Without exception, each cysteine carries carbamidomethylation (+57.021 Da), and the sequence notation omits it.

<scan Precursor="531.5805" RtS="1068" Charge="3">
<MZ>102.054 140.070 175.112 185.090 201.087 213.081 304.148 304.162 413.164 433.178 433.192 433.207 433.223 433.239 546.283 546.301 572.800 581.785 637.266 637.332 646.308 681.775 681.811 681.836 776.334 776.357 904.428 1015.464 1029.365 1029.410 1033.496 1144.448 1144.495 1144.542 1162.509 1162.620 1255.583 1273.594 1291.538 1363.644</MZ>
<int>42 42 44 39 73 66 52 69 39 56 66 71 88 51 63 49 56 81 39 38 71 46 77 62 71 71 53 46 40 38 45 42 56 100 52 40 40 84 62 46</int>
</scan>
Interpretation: ETAEEEKDDLEER
Conf.: 99%
Close rivals: nothing close
PTMs: none; Molecular formula: C63H101N17O31; Calculated mass: 1591.6849 Da; Share of listed intensity explained: 55%; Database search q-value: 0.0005; Order not shown by the fragments: E1-T2
Identified fragments: y1 +R = 175.112, y2 +E = 304.162, y3 +E = 433.207, y4 +L = 546.283, y6 +DD = 776.334, y7 +K = 904.428, y8 +E = 1033.496, y9 +E = 1162.509, y9++ = 581.785, y10 +E = 1291.538, y10++ = 646.308, y11++ +A = 681.811, y8-H2O = 1015.464, y9-H2O = 1144.495, y10-H2O = 1273.594, y10-H2O++ = 637.266, b2-H2O = 213.081, b4-H2O = 413.164, b9-H2O = 1029.410, a1 = 102.054, internal AE = 201.087

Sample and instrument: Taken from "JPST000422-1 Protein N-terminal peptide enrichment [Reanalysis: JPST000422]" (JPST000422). The sample: run type: fraction series; organism: Homo sapiens; strain: HEK293T; material: cells; extract: TrypN digest, SCX salt gradient fractionation; fraction: SCX fraction 30. Enzyme: trypsin. Tandem mass spectra were obtained on Orbitrap Fusion Lumos.